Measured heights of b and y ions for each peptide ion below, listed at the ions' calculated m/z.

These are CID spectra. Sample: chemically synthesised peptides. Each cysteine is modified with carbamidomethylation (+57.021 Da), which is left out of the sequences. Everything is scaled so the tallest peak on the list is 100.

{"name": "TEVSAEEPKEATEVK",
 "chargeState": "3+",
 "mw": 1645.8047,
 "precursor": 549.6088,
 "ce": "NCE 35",
 "peak_list": [[188.116, 1, "y3(2+)"], [231.098, 77, "b2"], [246.181, 10, "y2"], [274.158, 1, "y5(2+)"], [330.166, 15, "b3"], [338.679, 1, "y6(2+)"], [375.224, 1, "y3"], [402.727, 1, "y7(2+)"], [417.198, 4, "b4"], [451.253, 10, "y8(2+)"], [476.271, 1, "y4"], [486.238, 1, "b9(2+)"], [488.235, 1, "b5"], [547.309, 1, "y5"], [580.296, 7, "y10(2+)"], [586.278, 1, "b11(2+)"], [615.814, 13, "y11(2+)"], [617.278, 2, "b6"], [636.801, 1, "b12(2+)"], [659.330, 100, "y12(2+)"], [676.351, 1, "y6"], [701.323, 5, "b13(2+)"], [746.320, 3, "b7"], [750.857, 1, "b14(2+)"], [773.386, 16, "y14(2+)"], [804.446, 1, "y7"], [843.373, 1, "b8"], [901.499, 2, "y8"], [971.468, 1, "b9"], [1030.542, 1, "y9"], [1100.511, 1, "b10"], [1159.584, 1, "y10"], [1171.548, 4, "b11"], [1230.621, 1, "y11"], [1272.595, 1, "b12"], [1401.638, 1, "b13"]]}

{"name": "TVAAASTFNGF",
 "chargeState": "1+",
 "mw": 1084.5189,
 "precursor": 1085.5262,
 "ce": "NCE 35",
 "peak_list": [[337.151, 2, "y3"], [343.198, 1, "b4"], [414.235, 4, "b5"], [484.219, 3, "y4"], [501.267, 5, "b6"], [585.267, 18, "y5"], [602.314, 10, "b7"], [672.299, 32, "y6"], [743.336, 21, "y7"], [749.383, 15, "b8"], [814.373, 34, "y8"], [863.426, 33, "b9"], [885.410, 63, "y9"], [920.447, 100, "b10"]]}

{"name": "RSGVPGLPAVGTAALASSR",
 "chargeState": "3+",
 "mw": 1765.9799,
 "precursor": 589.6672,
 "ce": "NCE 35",
 "peak_list": [[175.095, 1, "y3(2+)"], [175.119, 1, "y1"], [244.140, 1, "b2"], [249.145, 1, "b5(2+)"], [262.151, 12, "y2"], [267.156, 1, "y5(2+)"], [277.656, 1, "b6(2+)"], [301.162, 1, "b3"], [302.674, 1, "y6(2+)"], [334.198, 3, "b7(2+)"], [338.193, 1, "y7(2+)"], [349.183, 34, "y3"], [382.724, 5, "b8(2+)"], [388.717, 1, "y8(2+)"], [400.230, 3, "b4"], [417.227, 1, "y9(2+)"], [418.243, 10, "b9(2+)"], [420.220, 30, "y4"], [466.762, 2, "y10(2+)"], [467.777, 24, "b10(2+)"], [496.288, 9, "b11(2+)"], [497.283, 2, "b5"], [502.280, 1, "y11(2+)"], [533.304, 16, "y5"], [546.812, 11, "b12(2+)"], [550.807, 10, "y12(2+)"], [554.305, 3, "b6"], [582.330, 12, "b13(2+)"], [604.341, 22, "y6"], [607.349, 1, "y13(2+)"], [617.849, 34, "b14(2+)"], [667.389, 30, "b7"], [674.391, 65, "b15(2+)"], [675.378, 14, "y7"], [684.386, 1, "y15(2+)"], [709.909, 100, "b16(2+)"], [753.425, 46, "b17(2+)"], [762.431, 1, "y17(2+)"], [764.441, 1, "b8"], [776.426, 5, "y8"], [796.941, 7, "b18(2+)"], [833.448, 12, "y9"], [835.478, 7, "b9"], [932.516, 1, "y10"], [934.547, 2, "b10"], [991.568, 1, "b11"], [1003.553, 1, "y11"], [1092.616, 1, "b12"], [1100.606, 1, "y12"], [1163.653, 1, "b13"], [1234.690, 1, "b14"]]}

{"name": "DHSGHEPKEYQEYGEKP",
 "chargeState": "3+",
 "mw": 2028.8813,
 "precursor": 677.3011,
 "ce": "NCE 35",
 "peak_list": [[244.166, 5, "y2"], [253.093, 13, "b2"], [297.150, 1, "y5(2+)"], [332.128, 1, "b6(2+)"], [340.125, 3, "b3"], [373.208, 1, "y3"], [380.654, 1, "b7(2+)"], [397.147, 2, "b4"], [430.230, 2, "y4"], [444.702, 2, "b8(2+)"], [507.232, 2, "y8(2+)"], [509.223, 2, "b9(2+)"], [534.206, 7, "b5"], [590.755, 9, "b10(2+)"], [593.293, 15, "y5"], [635.801, 15, "y10(2+)"], [654.784, 34, "b11(2+)"], [663.248, 31, "b6"], [684.328, 9, "y11(2+)"], [719.305, 15, "b12(2+)"], [722.336, 5, "y6"], [748.849, 4, "y12(2+)"], [760.301, 1, "b7"], [800.837, 14, "b13(2+)"], [829.348, 7, "b14(2+)"], [845.889, 24, "y14(2+)"], [850.394, 3, "y7"], [888.396, 3, "b8"], [889.405, 47, "y15(2+)"], [893.869, 100, "b15(2+)"], [957.916, 92, "b16(2+)"], [957.935, 92, "y16(2+)"], [1013.457, 7, "y8"], [1017.438, 1, "b9"], [1142.500, 7, "y9"], [1180.502, 1, "b10"], [1308.560, 1, "b11"], [1367.648, 1, "y11"], [1437.603, 1, "b12"], [1496.690, 1, "y12"], [1600.666, 1, "b13"]]}

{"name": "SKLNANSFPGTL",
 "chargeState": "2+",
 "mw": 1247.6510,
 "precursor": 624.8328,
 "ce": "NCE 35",
 "peak_list": [[216.134, 3, "b2"], [233.150, 4, "y2"], [290.171, 1, "y3"], [329.218, 1, "b3"], [358.190, 1, "b7(2+)"], [387.224, 81, "y4"], [443.261, 3, "b4"], [480.251, 2, "b9(2+)"], [514.298, 9, "b5"], [534.292, 13, "y5"], [559.285, 31, "b11(2+)"], [581.317, 2, "y11(2+)"], [628.341, 1, "b6"], [715.373, 7, "b7"], [735.367, 7, "y7"], [806.404, 4, "y8"], [862.442, 100, "b8"], [920.447, 2, "y9"], [959.495, 1, "b9"], [1016.516, 4, "b10"], [1033.531, 5, "y10"], [1117.564, 2, "b11"]]}

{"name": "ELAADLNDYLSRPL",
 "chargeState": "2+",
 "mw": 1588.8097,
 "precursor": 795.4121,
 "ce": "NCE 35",
 "peak_list": [[229.155, 17, "y2"], [243.134, 1, "b2"], [314.171, 3, "b3"], [385.208, 21, "b4"], [385.256, 21, "y3"], [472.288, 47, "y4"], [489.256, 1, "y8(2+)"], [500.235, 5, "b5"], [585.372, 27, "y5"], [613.319, 8, "b6"], [638.830, 2, "y11(2+)"], [674.349, 8, "y12(2+)"], [681.338, 29, "b12(2+)"], [727.362, 3, "b7"], [729.865, 10, "b13(2+)"], [748.435, 13, "y6"], [842.389, 6, "b8"], [863.462, 16, "y7"], [977.505, 36, "y8"], [1005.452, 11, "b9"], [1090.589, 19, "y9"], [1118.536, 20, "b10"], [1205.568, 36, "b11"], [1205.616, 36, "y10"], [1276.653, 13, "y11"], [1347.690, 4, "y12"], [1361.670, 100, "b12"]]}

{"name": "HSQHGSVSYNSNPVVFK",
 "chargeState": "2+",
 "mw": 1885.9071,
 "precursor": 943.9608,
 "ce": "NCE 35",
 "peak_list": [[294.181, 15, "y2"], [353.157, 7, "b3"], [393.250, 25, "y3"], [490.216, 17, "b4"], [492.220, 6, "b9(2+)"], [492.318, 6, "y4"], [534.280, 1, "y9(2+)"], [547.237, 8, "b5"], [549.242, 7, "b10(2+)"], [589.371, 58, "y5"], [592.758, 6, "b11(2+)"], [627.330, 4, "y11(2+)"], [634.269, 8, "b6"], [649.779, 51, "b12(2+)"], [698.305, 37, "b13(2+)"], [699.357, 22, "y13(2+)"], [703.414, 12, "y6"], [733.338, 53, "b7"], [747.840, 100, "b14(2+)"], [767.886, 27, "y14(2+)"], [790.446, 19, "y7"], [820.370, 9, "b8"], [831.915, 19, "y15(2+)"], [870.908, 43, "b16(2+)"], [904.489, 28, "y8"], [983.433, 15, "b9"], [1067.552, 23, "y9"], [1097.476, 20, "b10"], [1154.584, 87, "y10"], [1184.508, 10, "b11"], [1253.652, 27, "y11"], [1298.551, 85, "b12"], [1340.684, 25, "y12"], [1395.604, 3, "b13"], [1397.706, 69, "y13"], [1494.672, 36, "b14"], [1534.765, 63, "y14"], [1593.740, 45, "b15"], [1662.823, 7, "y15"], [1740.809, 3, "b16"], [1749.855, 2, "y16"]]}

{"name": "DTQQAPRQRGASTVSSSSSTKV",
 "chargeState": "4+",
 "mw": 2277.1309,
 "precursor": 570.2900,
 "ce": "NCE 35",
 "peak_list": [[217.082, 2, "b2"], [246.181, 1, "y2"], [261.150, 1, "y5(2+)"], [304.666, 1, "y6(2+)"], [345.140, 1, "b3"], [347.229, 2, "y3"], [348.182, 3, "y7(2+)"], [361.188, 1, "b9(3+)"], [380.195, 1, "b10(3+)"], [391.698, 10, "y8(2+)"], [399.199, 1, "b7(2+)"], [434.261, 12, "y4"], [441.232, 1, "y9(2+)"], [451.904, 1, "y14(3+)"], [463.228, 1, "b8(2+)"], [466.568, 3, "b13(3+)"], [473.199, 1, "b4"], [521.293, 20, "y5"], [544.236, 1, "b5"], [546.624, 10, "y16(3+)"], [557.612, 81, "b16(3+)"], [570.791, 1, "y12(2+)"], [578.975, 1, "y17(3+)"], [586.622, 3, "b17(3+)"], [599.302, 1, "y13(2+)"], [602.654, 1, "y18(3+)"], [605.308, 1, "b11(2+)"], [608.325, 11, "y6"], [641.289, 1, "b6"], [644.644, 1, "b19(3+)"], [645.340, 7, "y19(3+)"], [648.824, 1, "b12(2+)"], [677.352, 2, "y14(2+)"], [678.326, 2, "b20(3+)"], [695.357, 7, "y7"], [699.348, 42, "b13(2+)"], [721.709, 100, "y21(3+)"], [748.882, 77, "b14(2+)"], [782.389, 13, "y8"], [792.398, 25, "b15(2+)"], [797.390, 1, "b7"], [835.914, 10, "b16(2+)"], [879.430, 5, "b17(2+)"], [881.457, 1, "y9"], [903.477, 1, "y18(2+)"], [922.946, 1, "b18(2+)"], [925.449, 1, "b8"], [966.462, 1, "b19(2+)"], [982.505, 1, "y10"], [1016.986, 20, "b20(2+)"], [1031.535, 1, "y20(2+)"], [1069.537, 1, "y11"], [1081.550, 1, "b9"], [1082.059, 1, "y21(2+)"]]}

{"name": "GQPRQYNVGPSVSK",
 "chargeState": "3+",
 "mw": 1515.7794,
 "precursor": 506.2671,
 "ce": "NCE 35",
 "peak_list": [[147.113, 1, "y1"], [167.110, 1, "y3(2+)"], [186.087, 40, "b2"], [210.626, 1, "y4(2+)"], [220.124, 1, "b4(2+)"], [234.145, 2, "y2"], [259.153, 5, "y5(2+)"], [283.140, 1, "b3"], [284.154, 2, "b5(2+)"], [287.663, 5, "y6(2+)"], [333.213, 1, "y3"], [337.198, 5, "y7(2+)"], [365.685, 13, "b6(2+)"], [394.219, 4, "y8(2+)"], [420.245, 4, "y4"], [422.707, 19, "b7(2+)"], [439.241, 5, "b4"], [475.751, 6, "y9(2+)"], [517.298, 34, "y5"], [539.780, 2, "y10(2+)"], [549.278, 1, "b10(2+)"], [567.300, 4, "b5"], [574.320, 100, "y6"], [592.794, 1, "b11(2+)"], [617.831, 4, "y11(2+)"], [642.328, 3, "b12(2+)"], [673.388, 27, "y7"], [685.844, 6, "b13(2+)"], [730.363, 6, "b6"], [730.386, 6, "y13(2+)"], [787.431, 9, "y8"], [844.406, 5, "b7"], [943.474, 2, "b8"], [950.494, 1, "y9"], [1000.496, 1, "b9"], [1078.553, 1, "y10"], [1184.581, 1, "b11"]]}

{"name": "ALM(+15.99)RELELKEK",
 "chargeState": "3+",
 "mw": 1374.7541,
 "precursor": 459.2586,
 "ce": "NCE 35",
 "peak_list": [[147.113, 4, "y1"], [185.128, 14, "b2"], [259.171, 21, "y4(2+)"], [276.155, 4, "y2"], [309.157, 4, "b5(2+)"], [323.692, 1, "y5(2+)"], [332.164, 1, "b3"], [365.699, 9, "b6(2+)"], [380.234, 33, "y6(2+)"], [404.250, 7, "y3"], [430.221, 21, "b7(2+)"], [486.763, 1, "b8(2+)"], [488.265, 2, "b4"], [517.334, 36, "y4"], [522.806, 12, "y8(2+)"], [596.324, 100, "y9(2+)"], [615.332, 33, "b10(2+)"], [617.308, 23, "b5"], [646.377, 26, "y5"], [652.866, 14, "y10(2+)"], [730.392, 8, "b6"], [759.461, 6, "y6"], [859.434, 7, "b7"], [888.504, 1, "y7"], [972.518, 2, "b8"], [1100.613, 1, "b9"]]}

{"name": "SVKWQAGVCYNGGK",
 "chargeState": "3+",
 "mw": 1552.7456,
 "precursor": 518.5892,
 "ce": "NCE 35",
 "peak_list": [[147.113, 1, "y1"], [158.105, 1, "b3(2+)"], [187.108, 9, "b2"], [188.103, 6, "y4(2+)"], [204.134, 1, "y2"], [251.145, 1, "b4(2+)"], [261.156, 5, "y3"], [269.635, 1, "y5(2+)"], [315.174, 11, "b5(2+)"], [315.203, 11, "b3"], [349.650, 35, "y6(2+)"], [350.692, 12, "b6(2+)"], [375.199, 11, "y4"], [379.203, 11, "b7(2+)"], [399.184, 23, "y7(2+)"], [427.695, 20, "y8(2+)"], [428.737, 42, "b8(2+)"], [463.213, 14, "y9(2+)"], [501.282, 19, "b4"], [508.753, 27, "b9(2+)"], [527.243, 1, "y10(2+)"], [538.262, 38, "y5"], [590.284, 5, "b10(2+)"], [620.282, 8, "y11(2+)"], [629.341, 12, "b5"], [647.306, 6, "b11(2+)"], [675.817, 54, "b12(2+)"], [684.330, 90, "y12(2+)"], [698.293, 100, "y6"], [700.378, 18, "b6"], [704.327, 4, "b13(2+)"], [733.864, 2, "y13(2+)"], [757.399, 17, "b7"], [797.361, 11, "y7"], [854.383, 16, "y8"], [856.468, 13, "b8"], [925.420, 3, "y9"], [1016.498, 1, "b9"], [1053.478, 1, "y10"]]}

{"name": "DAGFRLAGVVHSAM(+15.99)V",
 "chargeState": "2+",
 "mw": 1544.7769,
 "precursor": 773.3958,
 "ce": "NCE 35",
 "peak_list": [[244.093, 1, "b3"], [265.122, 6, "y2"], [336.159, 3, "y3"], [366.195, 1, "b7(2+)"], [391.161, 1, "b4"], [408.208, 1, "y8(2+)"], [423.191, 6, "y4"], [444.240, 1, "b9(2+)"], [493.775, 1, "b10(2+)"], [500.268, 1, "y10(2+)"], [547.262, 5, "b5"], [560.250, 37, "y5"], [562.304, 35, "b11(2+)"], [578.319, 1, "y11(2+)"], [605.820, 38, "b12(2+)"], [641.339, 29, "b13(2+)"], [651.853, 1, "y12(2+)"], [659.318, 31, "y6"], [660.346, 12, "b6"], [680.364, 8, "y13(2+)"], [714.856, 94, "b14(2+)"], [715.882, 72, "y14(2+)"], [731.383, 17, "b7"], [758.387, 3, "y7"], [788.405, 4, "b8"], [815.408, 10, "y8"], [886.445, 5, "y9"], [887.473, 59, "b9"], [986.542, 100, "b10"], [999.529, 4, "y10"], [1123.601, 44, "b11"], [1155.630, 1, "y11"], [1210.633, 8, "b12"], [1281.670, 8, "b13"], [1302.699, 1, "y12"], [1359.720, 1, "y13"], [1428.705, 1, "b14"]]}